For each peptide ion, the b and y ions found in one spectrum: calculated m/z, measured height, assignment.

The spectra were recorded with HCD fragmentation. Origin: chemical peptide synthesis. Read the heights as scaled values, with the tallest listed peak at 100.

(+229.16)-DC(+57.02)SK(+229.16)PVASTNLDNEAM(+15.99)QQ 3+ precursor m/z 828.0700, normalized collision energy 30
- 147.076		38 <y1>
- 275.135		29 <y2>
- 345.197		25 <b1>
- 422.170		29 <y3>
- 475.263		33 <b4^2>
- 573.323		38 <b6^2>
- 608.842		46 <b7^2>
- 652.358		21 <b8^2>
- 702.881		21 <b9^2>
- 759.903		62 <b10^2>
- 816.445		42 <b11^2>
- 873.958		88 <b12^2>
- 930.980		54 <b13^2>
- 949.518		12 <b4>
- 995.501		100 <b14^2>
- 1031.020		83 <b15^2>
- 1104.537		33 <b16^2>

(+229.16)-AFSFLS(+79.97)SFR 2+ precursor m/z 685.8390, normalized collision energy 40
- 175.119		100 <y1>
- 301.207		77 <b1>
- 322.187		15 <y2>
- 409.219		23 <y3>
- 448.276		43 <b2>
- 535.308		69 <b3>
- 682.376		64 <b4>
- 795.460		16 <b5>

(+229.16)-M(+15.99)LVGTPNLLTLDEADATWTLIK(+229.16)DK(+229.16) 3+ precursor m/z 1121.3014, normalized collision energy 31
- 376.276		84 <y1>
- 377.206		9 <b1>
- 424.784		10 <y3^2>
- 490.290		12 <b2>
- 491.303		12 <y2>
- 588.392		8 <y6^2>
- 589.358		29 <b3>
- 681.431		17 <y7^2>
- 731.955		18 <y8^2>
- 747.427		45 <b5>
- 767.474		76 <y9^2>
- 824.987		8 <y10^2>
- 848.561		31 <y3>
- 860.506		19 <y11^2>
- 925.027		18 <y12^2>
- 958.523		12 <b7>
- 961.645		18 <y4>
- 982.541		13 <y13^2>
- 1071.607		38 <b8>
- 1074.729		18 <y5>
- 1089.607		100 <y15^2>
- 1175.776		33 <y6>
- 1184.691		25 <b9>
- 1285.739		9 <b10>
- 1308.238		40 <y19^2>
- 1361.856		27 <y7>
- 1387.273		29 <y21^2>
- 1436.807		17 <y22^2>
- 1462.903		9 <y8>
- 1493.814		27 <b23^2>
- 1648.967		10 <y10>

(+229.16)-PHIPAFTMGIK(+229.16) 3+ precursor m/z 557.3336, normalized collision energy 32
- 232.645		3 <b2^2>
- 289.187		12 <b3^2>
- 337.713		13 <b4^2>
- 339.215		3 <y4^2>
- 373.232		49 <b5^2>
- 376.276		51 <y1>
- 446.766		17 <b6^2>
- 463.273		2 <y6^2>
- 464.282		38 <b2>
- 489.360		22 <y2>
- 497.290		10 <b7^2>
- 546.381		100 <y3>
- 547.318		3 <y8^2>
- 562.810		2 <b8^2>
- 577.366		80 <b3>
- 591.321		7 <b9^2>
- 677.422		35 <y4>
- 745.456		11 <b5>
- 778.469		20 <y5>
- 892.524		7 <b6>
- 925.538		6 <y6>
- 993.572		3 <b7>
- 996.575		2 <y7>
- 1093.628		2 <y8>
- 1181.634		1 <b9>

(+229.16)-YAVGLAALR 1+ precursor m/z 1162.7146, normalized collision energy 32
- 175.119		28 <y1>
- 359.240		7 <y3>
- 393.234		15 <b1>
- 430.277		6 <y4>
- 464.271		34 <b2>
- 563.339		43 <b3>
- 600.383		9 <y6>
- 620.361		44 <b4>
- 699.451		8 <y7>
- 733.445		68 <b5>
- 770.488		7 <y8>
- 804.482		81 <b6>
- 875.519		100 <b7>
- 988.603		98 <b8>